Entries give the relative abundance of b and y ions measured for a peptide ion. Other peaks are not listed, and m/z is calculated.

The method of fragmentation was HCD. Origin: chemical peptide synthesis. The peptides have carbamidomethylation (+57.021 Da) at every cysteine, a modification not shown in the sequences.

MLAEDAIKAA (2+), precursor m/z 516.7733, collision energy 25
  161.09 <13.9> [y2]
  245.13 <40.2> [b2]
  289.19 <14.3> [y3]
  316.17 <10.5> [b3]
  394.71 <4.4> [y8 2+]
  445.21 <4.2> [b4]
  451.25 <3.6> [y9 2+]
  472.25 <9.2> [b9 2+]
  473.31 <5.2> [y5]
  588.34 <13.8> [y6]
  631.28 <6.2> [b6]
  717.38 <20.8> [y7]
  744.36 <8.1> [b7]
  788.41 <100.0> [y8]
  872.45 <5.5> [b8]
  901.50 <19.5> [y9]

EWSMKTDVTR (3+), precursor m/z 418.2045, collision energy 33
  175.12 <20.0> [y1]
  188.12 <0.6> [y3 2+]
  276.17 <25.4> [y2]
  360.21 <39.9> [y6 2+]
  375.24 <47.1> [y3]
  403.16 <0.5> [b3]
  425.73 <10.9> [y7 2+]
  469.24 <37.1> [y8 2+]
  490.26 <39.9> [y4]
  562.28 <1.6> [y9 2+]
  591.31 <100.0> [y5]
  719.40 <46.0> [y6]
  850.45 <2.2> [y7]
  937.48 <1.5> [y8]

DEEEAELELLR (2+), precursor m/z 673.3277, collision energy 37
  175.12 <44.2> [y1]
  245.08 <100.0> [b2]
  288.20 <17.7> [y2]
  374.12 <23.1> [b3]
  401.29 <36.5> [y3]
  503.16 <5.9> [b4]
  530.33 <34.6> [y4]
  574.20 <2.1> [b5]
  643.41 <54.0> [y5]
  703.24 <0.8> [b6]
  772.46 <41.2> [y6]
  843.49 <64.6> [y7]
  972.54 <33.3> [y8]
  1101.58 <21.7> [y9]

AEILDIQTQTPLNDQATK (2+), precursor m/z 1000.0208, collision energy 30
  147.11 <7.5> [y1]
  201.09 <50.5> [b2]
  248.16 <12.1> [y2]
  314.17 <66.8> [b3]
  319.20 <7.1> [y3]
  427.26 <15.9> [b4]
  447.26 <17.4> [y4]
  542.28 <65.5> [b5]
  562.28 <15.5> [y5]
  655.37 <17.6> [b6]
  676.33 <19.3> [y6]
  783.42 <9.2> [b7]
  789.41 <5.8> [y7]
  884.47 <6.9> [b8]
  886.46 <100.0> [y8]
  987.51 <53.6> [y9]
  1113.58 <5.4> [b10]
  1115.57 <15.6> [y10]
  1216.62 <43.3> [y11]
  1344.68 <28.2> [y12]
  1457.76 <15.0> [y13]
  1572.79 <15.7> [y14]

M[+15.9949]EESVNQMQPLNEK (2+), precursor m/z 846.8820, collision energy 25
  147.11 <6.6> [y1]
  276.16 <7.4> [y2]
  277.09 <27.3> [b2]
  390.20 <14.0> [y3]
  406.13 <24.3> [b3]
  493.16 <8.3> [b4]
  592.23 <2.9> [b5]
  600.34 <100.0> [y5]
  706.27 <5.8> [b6]
  728.39 <10.8> [y6]
  834.33 <6.8> [b7]
  859.43 <17.0> [y7]
  965.37 <7.3> [b8]
  987.49 <8.5> [y8]
  1093.43 <13.6> [b9]
  1101.54 <44.3> [y9]
  1200.60 <11.7> [y10]
  1287.64 <23.1> [y11]
  1416.68 <10.6> [y12]

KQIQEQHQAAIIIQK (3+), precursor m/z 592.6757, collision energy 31
  147.11 <33.5> [y1]
  257.16 <30.8> [b2]
  275.17 <32.3> [y2]
  370.24 <8.9> [b3]
  388.26 <25.1> [y3]
  442.78 <1.1> [y8 2+]
  446.74 <19.3> [b7 2+]
  498.30 <3.7> [b4]
  501.34 <19.0> [y4]
  510.76 <40.1> [b8 2+]
  511.31 <10.3> [y9 2+]
  546.28 <26.3> [b9 2+]
  575.34 <5.2> [y10 2+]
  581.80 <94.9> [b10 2+]
  614.42 <10.8> [y5]
  627.35 <9.8> [b5]
  638.34 <100.0> [b11 2+]
  639.86 <6.7> [y11 2+]
  685.46 <18.0> [y6]
  694.89 <59.7> [b12 2+]
  703.89 <8.7> [y12 2+]
  751.43 <10.5> [b13 2+]
  755.40 <14.6> [b6]
  756.50 <34.6> [y7]
  760.43 <33.3> [y13 2+]
  815.46 <10.4> [b14 2+]
  824.46 <18.6> [y14 2+]
  884.56 <17.4> [y8]
  892.46 <14.2> [b7]
  1020.52 <1.8> [b8]
  1021.62 <4.8> [y9]
  1091.56 <1.2> [b9]
  1162.60 <1.5> [b10]
  1275.68 <1.4> [b11]

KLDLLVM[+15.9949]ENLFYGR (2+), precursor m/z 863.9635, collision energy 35
  175.12 <49.4> [y1]
  232.14 <39.9> [y2]
  242.19 <32.8> [b2]
  357.21 <75.7> [b3]
  395.20 <48.1> [y3]
  470.30 <57.5> [b4]
  542.27 <53.7> [y4]
  583.38 <47.8> [b5]
  655.36 <30.4> [y5]
  682.45 <28.3> [b6]
  769.40 <81.1> [y6]
  829.49 <3.1> [b7]
  898.44 <100.0> [y7]
  1045.48 <66.4> [y8]
  1072.57 <5.2> [b9]
  1144.55 <81.4> [y9]
  1257.63 <44.3> [y10]
  1370.71 <22.5> [y11]
  1485.74 <30.6> [y12]
  1598.82 <12.4> [y13]

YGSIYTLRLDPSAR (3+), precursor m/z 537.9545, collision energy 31
  175.12 <6.2> [y1]
  215.62 <0.8> [y4 2+]
  221.09 <24.3> [b2]
  246.16 <0.9> [y2]
  308.12 <12.7> [b3]
  333.19 <0.5> [y3]
  407.73 <2.3> [y7 2+]
  421.21 <0.8> [b4]
  430.24 <100.0> [y4]
  464.27 <3.9> [y8 2+]
  514.80 <18.4> [y9 2+]
  534.30 <0.8> [b9 2+]
  545.27 <1.6> [y5]
  596.33 <77.1> [y10 2+]
  652.87 <22.6> [y11 2+]
  658.35 <2.6> [y6]
  683.85 <9.3> [b12 2+]
  696.39 <56.3> [y12 2+]
  719.37 <0.6> [b13 2+]
  724.90 <99.8> [y13 2+]

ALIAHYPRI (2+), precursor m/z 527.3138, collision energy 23
  185.13 <38.3> [b2]
  298.21 <40.2> [b3]
  343.19 <29.2> [y5 2+]
  369.25 <18.5> [b4]
  378.71 <61.9> [y6 2+]
  385.26 <29.4> [y3]
  435.25 <100.0> [y7 2+]
  461.77 <9.7> [b8 2+]
  491.80 <17.7> [y8 2+]
  506.31 <27.2> [b5]
  548.32 <47.4> [y4]
  669.37 <20.3> [b6]
  685.38 <81.8> [y5]
  756.42 <79.5> [y6]
  869.50 <36.2> [y7]